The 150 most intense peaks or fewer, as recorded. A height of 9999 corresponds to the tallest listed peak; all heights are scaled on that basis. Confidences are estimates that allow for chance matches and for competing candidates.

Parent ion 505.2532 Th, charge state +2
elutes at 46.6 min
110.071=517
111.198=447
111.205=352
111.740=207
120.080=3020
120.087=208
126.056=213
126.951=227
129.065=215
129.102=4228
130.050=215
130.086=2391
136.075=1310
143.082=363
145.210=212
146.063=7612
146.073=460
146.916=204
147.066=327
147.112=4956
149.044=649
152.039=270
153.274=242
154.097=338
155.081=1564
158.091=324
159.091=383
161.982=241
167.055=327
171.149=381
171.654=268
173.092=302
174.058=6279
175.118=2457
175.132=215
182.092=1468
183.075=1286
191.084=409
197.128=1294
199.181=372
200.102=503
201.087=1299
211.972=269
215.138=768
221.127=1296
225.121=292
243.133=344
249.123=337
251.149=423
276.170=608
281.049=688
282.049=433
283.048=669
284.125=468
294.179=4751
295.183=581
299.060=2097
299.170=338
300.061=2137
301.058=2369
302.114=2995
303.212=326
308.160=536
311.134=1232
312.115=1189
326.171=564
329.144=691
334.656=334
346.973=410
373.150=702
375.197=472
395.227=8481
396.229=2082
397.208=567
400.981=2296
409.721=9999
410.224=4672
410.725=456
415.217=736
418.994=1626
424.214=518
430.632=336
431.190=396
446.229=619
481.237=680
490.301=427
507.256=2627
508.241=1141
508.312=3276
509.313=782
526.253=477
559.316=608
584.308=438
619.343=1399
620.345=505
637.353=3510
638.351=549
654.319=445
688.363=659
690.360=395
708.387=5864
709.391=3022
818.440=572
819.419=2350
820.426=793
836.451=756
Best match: [Acetyl]-MQAEITFK
Assignment confidence: 0.99
Alternative assignments: none close
Elemental formula: C45H72N10O14S; Precursor mass error: -3.1 ppm; Explained intensity: 70%; Bond coverage: 7 of 7; Taxon: Homo sapiens; Precursor neutral mass: 1008.492 Da; Stretches of unproven order: none
Peak identities: 120.08 (imm(F)), 129.10 (y1-H2O), 130.09 (y1-NH3), 146.06 (a1), 147.07 (a1 isotope), 147.11 (y1), 173.09 (internal-AE-CO), 174.06 (b1), 183.08 (internal-AE-H2O), 197.13 (internal-IT-H2O), 200.10 (internal-QA), 201.09 (internal-AE), 215.14 (internal-IT), 221.13 (internal-TF-CO), 225.12 (internal-EI-H2O), 243.13 (internal-EI), 249.12 (internal-TF), 276.17 (y2-H2O), 294.18 (y2), 295.18 (y2 isotope), 302.11 (b2), 311.13 (internal-QAE-H2O), 329.14 (internal-QAE), 373.15 (b3), 395.23 (y3), 396.23 (y3 isotope), 409.72 (y7-H2O++), 410.22 (y7-H2O++ isotope), 410.73 (y7-H2O++ 2nd isotope), 415.22 (internal-AEIT), 490.30 (y4-H2O), 508.31 (y4), 509.31 (y4 isotope), 619.34 (y5-H2O), 620.35 (y5-H2O isotope), 637.35 (y5), 638.35 (y5 isotope), 708.39 (y6), 709.39 (y6 isotope), 818.44 (y7-H2O), 819.42 (y7-NH3), 820.43 (y7-NH3 isotope), 836.45 (y7)

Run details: This one is from Homo sapiens. The data were collected using HCD fragmentation.